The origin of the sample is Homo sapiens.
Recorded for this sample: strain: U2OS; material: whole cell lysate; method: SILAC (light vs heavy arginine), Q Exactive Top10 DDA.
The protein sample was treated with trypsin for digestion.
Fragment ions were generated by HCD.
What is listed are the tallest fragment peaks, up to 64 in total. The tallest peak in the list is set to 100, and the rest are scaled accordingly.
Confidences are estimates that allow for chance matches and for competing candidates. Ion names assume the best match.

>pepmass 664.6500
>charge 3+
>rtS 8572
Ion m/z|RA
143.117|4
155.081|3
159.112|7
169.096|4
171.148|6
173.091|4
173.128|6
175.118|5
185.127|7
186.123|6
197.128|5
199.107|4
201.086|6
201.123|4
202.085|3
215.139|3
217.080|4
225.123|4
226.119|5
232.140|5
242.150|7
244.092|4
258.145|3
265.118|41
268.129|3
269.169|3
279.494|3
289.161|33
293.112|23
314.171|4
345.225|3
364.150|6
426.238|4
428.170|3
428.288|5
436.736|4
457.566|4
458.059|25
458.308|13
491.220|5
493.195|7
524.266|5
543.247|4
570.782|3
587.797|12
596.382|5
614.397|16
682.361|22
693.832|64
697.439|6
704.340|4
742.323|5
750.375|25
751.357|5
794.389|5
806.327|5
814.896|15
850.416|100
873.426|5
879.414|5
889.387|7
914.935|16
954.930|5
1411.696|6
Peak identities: 175.118 y1+, 289.161 y2+, 491.220 y4+, 806.327 y7+, 587.797 y10++, 693.832 y12++, 750.375 y13++, 814.896 y14++, 850.416 y15++, 914.935 y16++, 293.112 b2+, 364.150 b3+, 493.195 b4+, 751.357 b13++, 265.118 a2+, 173.091 int. Q[+0.9840]A-CO, 201.086 int. Q[+0.9840]A, 217.080 int. ES, 314.171 int. AEI
Candidate: YQ[+0.9840]AEIPDRLVEGESDNR (very high, 99%)
Mods: deamidation on Q2 | Error: +2.5 ppm | Precursor neutral mass: 1990.928 Da